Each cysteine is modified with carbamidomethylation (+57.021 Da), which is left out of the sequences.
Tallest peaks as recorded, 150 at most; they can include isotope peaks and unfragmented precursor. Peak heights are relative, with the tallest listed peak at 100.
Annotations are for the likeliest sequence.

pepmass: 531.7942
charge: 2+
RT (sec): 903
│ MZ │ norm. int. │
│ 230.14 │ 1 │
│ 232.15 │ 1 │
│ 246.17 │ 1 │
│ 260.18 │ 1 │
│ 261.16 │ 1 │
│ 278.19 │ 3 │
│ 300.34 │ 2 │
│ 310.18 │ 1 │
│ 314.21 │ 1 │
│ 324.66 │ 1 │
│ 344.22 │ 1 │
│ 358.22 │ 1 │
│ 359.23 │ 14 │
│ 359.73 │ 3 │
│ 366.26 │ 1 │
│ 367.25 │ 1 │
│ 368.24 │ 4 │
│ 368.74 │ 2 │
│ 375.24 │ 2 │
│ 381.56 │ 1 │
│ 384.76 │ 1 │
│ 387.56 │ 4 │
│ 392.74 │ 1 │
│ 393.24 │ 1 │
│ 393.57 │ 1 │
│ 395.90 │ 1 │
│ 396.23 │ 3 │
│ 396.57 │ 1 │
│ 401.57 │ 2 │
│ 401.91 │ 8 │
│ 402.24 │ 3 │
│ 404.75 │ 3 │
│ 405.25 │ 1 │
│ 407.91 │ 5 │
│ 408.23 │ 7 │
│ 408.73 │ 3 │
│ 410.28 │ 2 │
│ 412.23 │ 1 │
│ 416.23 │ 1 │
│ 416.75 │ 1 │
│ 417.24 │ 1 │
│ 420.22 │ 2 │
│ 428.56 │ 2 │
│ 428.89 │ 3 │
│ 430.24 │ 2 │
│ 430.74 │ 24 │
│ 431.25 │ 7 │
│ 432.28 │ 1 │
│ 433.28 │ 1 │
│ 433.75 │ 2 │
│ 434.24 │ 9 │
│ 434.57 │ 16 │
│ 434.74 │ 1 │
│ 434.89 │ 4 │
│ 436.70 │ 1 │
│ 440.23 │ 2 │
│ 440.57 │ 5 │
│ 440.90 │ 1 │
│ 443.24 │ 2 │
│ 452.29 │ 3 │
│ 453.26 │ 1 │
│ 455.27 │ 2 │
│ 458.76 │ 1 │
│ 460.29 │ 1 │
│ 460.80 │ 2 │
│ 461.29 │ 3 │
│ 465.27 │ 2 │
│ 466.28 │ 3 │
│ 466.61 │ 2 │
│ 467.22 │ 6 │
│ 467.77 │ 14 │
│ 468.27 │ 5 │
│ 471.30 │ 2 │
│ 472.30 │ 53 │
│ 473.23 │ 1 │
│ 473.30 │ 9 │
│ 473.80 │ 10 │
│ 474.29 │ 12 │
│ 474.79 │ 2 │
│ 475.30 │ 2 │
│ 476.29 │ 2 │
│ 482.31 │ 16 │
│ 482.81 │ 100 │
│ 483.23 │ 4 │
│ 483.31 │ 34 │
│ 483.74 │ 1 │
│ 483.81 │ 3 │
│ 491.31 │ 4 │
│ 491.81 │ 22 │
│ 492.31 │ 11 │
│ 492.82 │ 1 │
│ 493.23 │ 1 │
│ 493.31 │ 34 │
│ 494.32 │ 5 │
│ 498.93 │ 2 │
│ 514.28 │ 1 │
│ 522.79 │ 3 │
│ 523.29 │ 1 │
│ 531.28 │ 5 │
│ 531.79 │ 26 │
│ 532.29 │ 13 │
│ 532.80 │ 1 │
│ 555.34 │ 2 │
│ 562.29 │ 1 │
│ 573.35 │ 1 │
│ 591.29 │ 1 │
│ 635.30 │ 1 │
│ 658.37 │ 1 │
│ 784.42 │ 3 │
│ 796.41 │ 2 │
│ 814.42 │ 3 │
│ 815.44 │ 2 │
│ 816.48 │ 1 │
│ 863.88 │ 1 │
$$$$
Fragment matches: 278.19: y2 +PR[Label:13C(6)]; 375.24: y3 +P; 472.30: y4 +P; 410.28: b3 +K[Label:2H(4)]DR[Label:13C(6)]; 591.29: b4 +T[Phospho]; 260.18: y2-H2O; 261.16: y2-NH3; 358.22: y3-NH3; 455.27: y4-NH3; 555.34: y5-H3PO4; 635.30: y5-H2O; 359.23: y6-H3PO4 2+; 416.75: y7-H3PO4 2+; 230.14: b2-H2O; 493.31: b4-H3PO4; 344.22: b6-H3PO4 2+; 392.74: b7-H3PO4 2+; 482.81: parent-H3PO4 2+; 522.79: parent-H2O 2+; 531.79: parent 2+; 359.73: y6-H3PO4 2+ iso1; 393.24: b7-H3PO4 2+ iso1; 473.30: y4 iso1; 483.31: parent-H3PO4 2+ iso1; 483.81: parent-H3PO4 2+ iso2; 494.32: b4-H3PO4 iso1; 523.29: parent-H2O 2+ iso1; 532.29: parent 2+ iso1; 532.80: parent 2+ iso2
Candidate: K[Label:2H(4)]DR[Label:13C(6)]T[Phospho]PPPR[Label:13C(6)]
Probability correct: 99%
Calculated monoisotopic mass: 1061.5724 Da
Precursor error: +1.4 ppm
Matched intensity: 51%
Precursor neutral mass: 1061.574 Da
Order not shown by the fragments: K1-R3, P7-R8

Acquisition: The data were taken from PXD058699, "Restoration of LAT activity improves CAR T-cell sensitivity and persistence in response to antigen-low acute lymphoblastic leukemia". The sample was taken from Homo sapiens. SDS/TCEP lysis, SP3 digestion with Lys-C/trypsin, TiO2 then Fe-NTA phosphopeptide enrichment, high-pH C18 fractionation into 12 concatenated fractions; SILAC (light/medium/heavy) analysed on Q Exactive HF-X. Recorded for this sample: strain: Jurkat (CD22BBz CAR clone) co-incubated with NALM6; material: cells; time: 15 min co-incubation; extract: phosphopeptides (TiO2 and Fe-NTA enrichment); fraction: high pH fraction 11. Proteolysis: trypsin. The spectra come from Q Exactive HF-X, and fragmentation was by HCD.